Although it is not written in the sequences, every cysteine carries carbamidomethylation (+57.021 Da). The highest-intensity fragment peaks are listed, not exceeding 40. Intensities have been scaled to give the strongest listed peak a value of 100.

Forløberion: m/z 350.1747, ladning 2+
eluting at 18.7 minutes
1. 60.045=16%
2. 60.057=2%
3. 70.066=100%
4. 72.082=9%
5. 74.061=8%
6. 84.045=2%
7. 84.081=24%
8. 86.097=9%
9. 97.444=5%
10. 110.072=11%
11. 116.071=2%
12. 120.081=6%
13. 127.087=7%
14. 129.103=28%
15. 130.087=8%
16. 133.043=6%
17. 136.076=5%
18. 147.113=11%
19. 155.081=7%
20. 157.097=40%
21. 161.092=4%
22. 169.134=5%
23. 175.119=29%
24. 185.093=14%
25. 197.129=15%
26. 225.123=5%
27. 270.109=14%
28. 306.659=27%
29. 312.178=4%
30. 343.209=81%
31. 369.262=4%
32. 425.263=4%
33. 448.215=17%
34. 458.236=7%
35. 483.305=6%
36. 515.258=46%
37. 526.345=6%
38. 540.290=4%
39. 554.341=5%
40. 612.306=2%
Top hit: SPGDPAR, very strong, 98%
Calculated mass: 698.3348 Da | Precursor mass error: +0.1 ppm
Identified fragments:
mz,ion
175.119,y1
343.209,y3
458.236,y4
515.258,y5
612.306,y6
306.659,y6(2+)
185.093,b2
60.045,a1
157.097,a2
127.087,int(PG-CO)
155.081,int(PG)
270.109,int(PGD)
70.066,imm. P

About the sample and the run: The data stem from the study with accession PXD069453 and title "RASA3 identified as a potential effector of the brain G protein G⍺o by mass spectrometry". The origin of the sample is Mus musculus. Recorded for this sample: material: whole brain lysate immunoprecipitate; treatment: control IgG IP; extract: gel plug in-gel tryptic digest. Protein cleavage by trypsin. Mass spectrometer Q Exactive Plus, fragmentation HCD.